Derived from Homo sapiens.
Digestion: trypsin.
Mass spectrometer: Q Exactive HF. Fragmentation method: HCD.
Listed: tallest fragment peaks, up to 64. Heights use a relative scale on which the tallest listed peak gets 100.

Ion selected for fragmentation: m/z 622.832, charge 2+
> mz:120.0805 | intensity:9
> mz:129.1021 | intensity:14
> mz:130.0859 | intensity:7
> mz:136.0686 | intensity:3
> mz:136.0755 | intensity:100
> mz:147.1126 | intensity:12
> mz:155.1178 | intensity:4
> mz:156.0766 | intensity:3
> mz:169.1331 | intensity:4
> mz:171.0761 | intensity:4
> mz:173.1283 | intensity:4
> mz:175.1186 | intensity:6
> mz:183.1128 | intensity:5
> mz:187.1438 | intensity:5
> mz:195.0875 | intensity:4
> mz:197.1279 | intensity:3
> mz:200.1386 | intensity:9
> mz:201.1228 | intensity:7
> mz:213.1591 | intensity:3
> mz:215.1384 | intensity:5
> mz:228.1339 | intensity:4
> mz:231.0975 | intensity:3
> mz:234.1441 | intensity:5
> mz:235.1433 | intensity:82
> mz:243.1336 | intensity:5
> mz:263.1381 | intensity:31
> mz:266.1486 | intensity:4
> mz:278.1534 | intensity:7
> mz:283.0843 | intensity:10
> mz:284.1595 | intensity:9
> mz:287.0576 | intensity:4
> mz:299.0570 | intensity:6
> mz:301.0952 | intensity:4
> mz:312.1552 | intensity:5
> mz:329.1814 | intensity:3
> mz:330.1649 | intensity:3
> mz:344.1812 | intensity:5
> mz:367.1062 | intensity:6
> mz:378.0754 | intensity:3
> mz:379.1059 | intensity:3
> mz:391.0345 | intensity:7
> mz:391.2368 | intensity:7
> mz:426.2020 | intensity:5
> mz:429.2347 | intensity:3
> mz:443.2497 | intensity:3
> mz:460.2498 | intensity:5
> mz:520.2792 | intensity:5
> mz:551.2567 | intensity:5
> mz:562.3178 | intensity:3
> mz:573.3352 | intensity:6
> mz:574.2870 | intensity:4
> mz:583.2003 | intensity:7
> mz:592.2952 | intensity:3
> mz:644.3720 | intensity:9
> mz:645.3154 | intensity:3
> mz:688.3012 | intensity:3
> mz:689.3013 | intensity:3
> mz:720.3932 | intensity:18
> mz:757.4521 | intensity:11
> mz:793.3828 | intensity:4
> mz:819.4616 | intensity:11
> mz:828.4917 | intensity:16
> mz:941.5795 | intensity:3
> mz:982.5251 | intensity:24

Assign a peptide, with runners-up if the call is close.
1. YVYVVTELMK | 99%

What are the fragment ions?
y1-H2O at 129.1021 | y1-NH3 at 130.0859 | imm(Y) at 136.0755 | y1 at 147.1126 | internal-EL-CO at 215.1384 | internal-TE at 231.0975 | a2 at 235.1433 | internal-EL at 243.1336 | b2 at 263.1381 | y2 at 278.1534 | internal-VTE-H2O at 312.1552 | internal-VTE at 330.1649 | internal-TEL at 344.1812 | y3 at 391.2368 | b3 at 426.2020 | internal-VVTE at 429.2347 | internal-VTEL at 443.2497 | y4 at 520.2792 | y6 at 720.3932 | y7 at 819.4616 | y8 at 982.5251
Probably co-isolated: LSTIALALGVER (2+), giving y1 at 175.1186 | b2 at 201.1228 | y4 at 460.2498 | y5 at 573.3352 | y6 at 644.3720 | y7 at 757.4521 | y8 at 828.4917 | y9 at 941.5795